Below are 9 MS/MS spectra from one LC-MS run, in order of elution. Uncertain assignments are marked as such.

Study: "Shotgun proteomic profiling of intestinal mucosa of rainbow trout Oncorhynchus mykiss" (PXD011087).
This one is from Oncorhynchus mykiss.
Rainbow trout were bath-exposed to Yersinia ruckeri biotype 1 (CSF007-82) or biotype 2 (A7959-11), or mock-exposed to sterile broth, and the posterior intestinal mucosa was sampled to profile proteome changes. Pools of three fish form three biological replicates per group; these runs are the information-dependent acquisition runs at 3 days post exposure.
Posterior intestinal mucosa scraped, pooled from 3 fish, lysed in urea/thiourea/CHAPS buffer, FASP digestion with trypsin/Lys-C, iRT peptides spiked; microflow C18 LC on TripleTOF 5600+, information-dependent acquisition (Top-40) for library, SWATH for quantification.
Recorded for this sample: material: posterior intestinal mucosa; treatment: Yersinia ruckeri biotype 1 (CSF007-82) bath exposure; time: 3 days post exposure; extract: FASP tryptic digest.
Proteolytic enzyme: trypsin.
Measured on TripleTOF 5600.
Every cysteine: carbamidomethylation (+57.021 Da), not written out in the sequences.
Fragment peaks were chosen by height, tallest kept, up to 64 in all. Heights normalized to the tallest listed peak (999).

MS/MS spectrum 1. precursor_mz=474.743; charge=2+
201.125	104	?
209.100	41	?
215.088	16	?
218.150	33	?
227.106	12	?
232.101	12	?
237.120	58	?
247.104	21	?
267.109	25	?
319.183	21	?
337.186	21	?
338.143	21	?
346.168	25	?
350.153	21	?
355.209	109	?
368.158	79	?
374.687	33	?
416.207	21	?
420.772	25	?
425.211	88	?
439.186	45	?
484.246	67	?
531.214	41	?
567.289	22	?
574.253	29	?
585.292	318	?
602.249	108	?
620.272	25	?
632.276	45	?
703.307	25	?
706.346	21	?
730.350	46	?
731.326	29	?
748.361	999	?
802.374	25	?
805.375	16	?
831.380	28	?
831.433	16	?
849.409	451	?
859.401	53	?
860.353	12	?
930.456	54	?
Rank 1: unknown

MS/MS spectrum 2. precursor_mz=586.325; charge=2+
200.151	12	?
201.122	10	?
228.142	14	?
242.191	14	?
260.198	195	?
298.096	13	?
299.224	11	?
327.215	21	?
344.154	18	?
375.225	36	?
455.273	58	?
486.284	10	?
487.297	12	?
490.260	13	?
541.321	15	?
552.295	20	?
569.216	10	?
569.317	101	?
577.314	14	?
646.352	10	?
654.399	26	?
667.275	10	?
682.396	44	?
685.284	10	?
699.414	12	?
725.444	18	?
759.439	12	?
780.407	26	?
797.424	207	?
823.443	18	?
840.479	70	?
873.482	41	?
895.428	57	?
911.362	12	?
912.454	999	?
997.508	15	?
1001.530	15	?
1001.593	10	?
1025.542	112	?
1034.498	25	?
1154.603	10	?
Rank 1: unassigned

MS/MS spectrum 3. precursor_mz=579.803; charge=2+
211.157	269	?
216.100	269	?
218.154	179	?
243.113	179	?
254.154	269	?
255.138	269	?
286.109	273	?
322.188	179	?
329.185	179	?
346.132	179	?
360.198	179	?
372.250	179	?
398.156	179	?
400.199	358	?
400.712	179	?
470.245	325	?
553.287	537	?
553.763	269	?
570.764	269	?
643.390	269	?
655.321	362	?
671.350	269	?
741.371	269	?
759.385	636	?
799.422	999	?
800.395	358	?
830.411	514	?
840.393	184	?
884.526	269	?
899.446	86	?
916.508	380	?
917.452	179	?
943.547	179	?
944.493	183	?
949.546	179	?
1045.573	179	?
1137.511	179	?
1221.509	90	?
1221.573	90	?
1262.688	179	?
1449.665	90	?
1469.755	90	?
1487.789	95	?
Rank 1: unknown

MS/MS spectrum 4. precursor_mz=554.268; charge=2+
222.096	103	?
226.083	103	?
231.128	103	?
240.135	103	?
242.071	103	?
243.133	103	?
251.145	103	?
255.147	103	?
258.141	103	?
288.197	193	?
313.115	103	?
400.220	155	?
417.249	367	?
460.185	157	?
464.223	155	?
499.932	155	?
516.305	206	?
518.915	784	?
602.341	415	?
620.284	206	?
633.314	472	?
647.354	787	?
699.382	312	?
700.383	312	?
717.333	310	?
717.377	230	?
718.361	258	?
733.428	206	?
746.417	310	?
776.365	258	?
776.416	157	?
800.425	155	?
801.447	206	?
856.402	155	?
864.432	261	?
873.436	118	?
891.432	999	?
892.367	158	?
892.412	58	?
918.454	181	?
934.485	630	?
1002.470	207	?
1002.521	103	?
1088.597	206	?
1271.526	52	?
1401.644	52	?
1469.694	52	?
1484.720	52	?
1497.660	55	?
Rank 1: no reliable match

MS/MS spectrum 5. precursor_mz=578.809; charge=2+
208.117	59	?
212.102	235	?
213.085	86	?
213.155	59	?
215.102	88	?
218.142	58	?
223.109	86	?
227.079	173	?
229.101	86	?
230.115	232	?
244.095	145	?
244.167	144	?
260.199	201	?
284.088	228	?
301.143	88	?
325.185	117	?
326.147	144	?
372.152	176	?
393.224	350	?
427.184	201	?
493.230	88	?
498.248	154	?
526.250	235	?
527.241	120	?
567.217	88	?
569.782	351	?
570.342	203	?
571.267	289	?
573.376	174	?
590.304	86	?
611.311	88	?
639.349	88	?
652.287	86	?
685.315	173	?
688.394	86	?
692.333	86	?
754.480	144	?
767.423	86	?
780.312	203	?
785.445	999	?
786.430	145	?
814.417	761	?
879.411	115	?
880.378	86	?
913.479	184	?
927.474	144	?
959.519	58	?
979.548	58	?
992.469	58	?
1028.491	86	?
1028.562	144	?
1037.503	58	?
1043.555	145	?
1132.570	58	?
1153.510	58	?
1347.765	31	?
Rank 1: no reliable match

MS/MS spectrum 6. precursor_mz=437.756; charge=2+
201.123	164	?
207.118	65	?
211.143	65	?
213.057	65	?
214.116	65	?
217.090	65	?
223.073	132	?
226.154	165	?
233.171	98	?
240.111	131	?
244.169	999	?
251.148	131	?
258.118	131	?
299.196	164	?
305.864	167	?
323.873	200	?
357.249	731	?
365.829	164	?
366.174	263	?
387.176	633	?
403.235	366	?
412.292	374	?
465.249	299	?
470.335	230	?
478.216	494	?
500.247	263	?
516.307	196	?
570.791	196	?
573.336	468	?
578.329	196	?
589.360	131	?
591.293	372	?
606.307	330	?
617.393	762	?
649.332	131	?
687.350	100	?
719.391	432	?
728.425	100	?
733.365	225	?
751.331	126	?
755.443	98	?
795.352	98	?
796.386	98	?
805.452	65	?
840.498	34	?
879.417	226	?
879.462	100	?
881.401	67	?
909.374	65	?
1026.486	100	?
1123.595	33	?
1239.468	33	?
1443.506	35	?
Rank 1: no reliable match

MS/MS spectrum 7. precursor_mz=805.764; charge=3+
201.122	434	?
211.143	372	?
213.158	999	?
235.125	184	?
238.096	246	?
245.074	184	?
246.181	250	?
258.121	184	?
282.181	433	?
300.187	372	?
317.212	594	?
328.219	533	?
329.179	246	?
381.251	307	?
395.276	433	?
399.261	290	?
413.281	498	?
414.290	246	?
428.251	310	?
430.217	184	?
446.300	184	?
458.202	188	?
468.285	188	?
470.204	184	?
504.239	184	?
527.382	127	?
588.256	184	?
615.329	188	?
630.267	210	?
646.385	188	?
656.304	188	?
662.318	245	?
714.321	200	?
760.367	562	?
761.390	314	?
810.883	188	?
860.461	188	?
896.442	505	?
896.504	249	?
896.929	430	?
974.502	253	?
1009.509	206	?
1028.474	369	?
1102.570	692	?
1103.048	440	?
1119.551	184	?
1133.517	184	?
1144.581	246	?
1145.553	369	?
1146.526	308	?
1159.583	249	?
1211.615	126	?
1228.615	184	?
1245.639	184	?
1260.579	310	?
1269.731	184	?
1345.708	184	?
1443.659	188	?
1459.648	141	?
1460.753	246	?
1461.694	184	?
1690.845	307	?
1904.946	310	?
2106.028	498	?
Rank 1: none found

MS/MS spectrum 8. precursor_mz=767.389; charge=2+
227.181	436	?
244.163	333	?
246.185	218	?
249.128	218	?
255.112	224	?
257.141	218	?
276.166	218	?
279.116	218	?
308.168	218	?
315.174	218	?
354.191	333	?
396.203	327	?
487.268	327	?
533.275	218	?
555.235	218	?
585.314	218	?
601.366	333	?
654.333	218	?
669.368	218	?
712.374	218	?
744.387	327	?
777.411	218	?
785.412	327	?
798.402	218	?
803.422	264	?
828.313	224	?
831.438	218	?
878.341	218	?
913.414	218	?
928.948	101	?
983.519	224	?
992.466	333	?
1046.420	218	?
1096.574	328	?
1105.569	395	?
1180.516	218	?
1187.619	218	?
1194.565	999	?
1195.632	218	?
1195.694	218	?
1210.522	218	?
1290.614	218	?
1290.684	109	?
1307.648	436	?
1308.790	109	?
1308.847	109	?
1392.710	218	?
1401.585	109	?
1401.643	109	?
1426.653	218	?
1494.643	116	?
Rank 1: none found

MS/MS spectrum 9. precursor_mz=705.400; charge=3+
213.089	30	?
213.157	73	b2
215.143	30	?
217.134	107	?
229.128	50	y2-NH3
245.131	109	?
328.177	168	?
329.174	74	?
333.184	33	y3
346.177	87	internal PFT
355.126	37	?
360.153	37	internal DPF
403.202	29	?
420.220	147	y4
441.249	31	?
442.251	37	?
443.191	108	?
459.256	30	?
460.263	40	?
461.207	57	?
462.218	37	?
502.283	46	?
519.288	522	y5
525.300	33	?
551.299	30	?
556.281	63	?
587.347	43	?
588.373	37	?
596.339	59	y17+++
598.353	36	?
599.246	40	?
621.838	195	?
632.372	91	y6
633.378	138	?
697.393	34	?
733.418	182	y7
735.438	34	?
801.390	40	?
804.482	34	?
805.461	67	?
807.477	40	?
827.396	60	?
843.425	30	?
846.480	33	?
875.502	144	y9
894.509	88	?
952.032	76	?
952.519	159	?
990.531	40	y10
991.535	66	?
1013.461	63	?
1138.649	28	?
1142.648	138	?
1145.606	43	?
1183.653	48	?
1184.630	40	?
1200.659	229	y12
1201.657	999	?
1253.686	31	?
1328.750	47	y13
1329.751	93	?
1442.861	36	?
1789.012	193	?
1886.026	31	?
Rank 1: VIDPFTIKPLDAATIVSSAR
ID confidence: 0.99
Backbone bonds with an ion: 11 of 19